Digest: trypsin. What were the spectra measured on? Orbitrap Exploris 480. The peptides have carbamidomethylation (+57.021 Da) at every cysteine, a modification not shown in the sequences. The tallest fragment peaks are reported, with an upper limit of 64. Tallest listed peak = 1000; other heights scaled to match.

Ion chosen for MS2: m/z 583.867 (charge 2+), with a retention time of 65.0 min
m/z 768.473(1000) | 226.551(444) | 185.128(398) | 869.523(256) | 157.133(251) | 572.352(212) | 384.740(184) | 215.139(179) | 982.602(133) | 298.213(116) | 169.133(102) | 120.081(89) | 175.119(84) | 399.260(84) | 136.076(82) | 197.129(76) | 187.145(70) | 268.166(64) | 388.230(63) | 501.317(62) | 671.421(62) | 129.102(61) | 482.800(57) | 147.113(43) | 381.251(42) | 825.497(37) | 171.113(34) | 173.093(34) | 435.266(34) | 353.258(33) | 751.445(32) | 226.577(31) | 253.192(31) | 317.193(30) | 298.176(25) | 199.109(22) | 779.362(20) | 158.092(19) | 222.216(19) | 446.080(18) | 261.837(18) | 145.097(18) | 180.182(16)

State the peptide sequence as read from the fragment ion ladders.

The precursor at m/z 583.867 with charge 2+ has a neutral mass of 1165.719 Da.

y ions in order from the C-terminus, measured from water plus a proton (19.018):
y1 175.119: +156.101 = R
y3 317.193: +142.074 = tentatively A + A
y4 388.230: +71.037 = A
y5 501.317: +113.087 = L/I
y6 572.352: +71.035 = A
y7 671.421: +99.069 = V
y8 768.473: +97.052 = P
y9 869.523: +101.050 = T
y10 982.602: +113.079 = L/I
Between the last y ion and the whole peptide (MH+): 184.12 = a mass that would fit A + L/I

Start at 1.007 (a proton) and follow the b series from the N-terminus:
b2 185.128: +184.121 = a mass that would fit A + L/I
b3 298.213: +113.085 = L/I
b4 399.260: +101.047 = T

Result: [184.121 Da]LTPVALA[142.074 Da]R, incomplete where a mass is shown. Mass does not tell L from I, so L stands for either.

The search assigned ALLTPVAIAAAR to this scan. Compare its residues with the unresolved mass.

The gap of 184.121 is AL, calculated 184.121.
The gap of 142.074 is AA, calculated 142.074.
Peptide mass: 1165.718 Da (calculated).

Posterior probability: 0.99
Peaks accounted for:
* 175.119 = y1
* 317.193 = y3
* 388.230 = y4
* 501.317 = y5
* 572.352 = y6
* 671.421 = y7
* 768.473 = y8
* 384.740 = y8++
* 869.523 = y9
* 435.266 = y9++
* 982.602 = y10
* 185.128 = b2
* 298.213 = b3
* 399.260 = b4
* 158.092 = y1-NH3
* 751.445 = y8-NH3
* 482.800 = y10-H2O++
* 381.251 = b4-H2O
* 157.133 = a2
* 169.133 = int PV-CO
* 171.113 = int VA
* 187.145 = int LT-CO
* 197.129 = int PV
* 199.109 = int TP
* 215.139 = int LT
* 268.166 = int PVA
* 298.176 = int TPV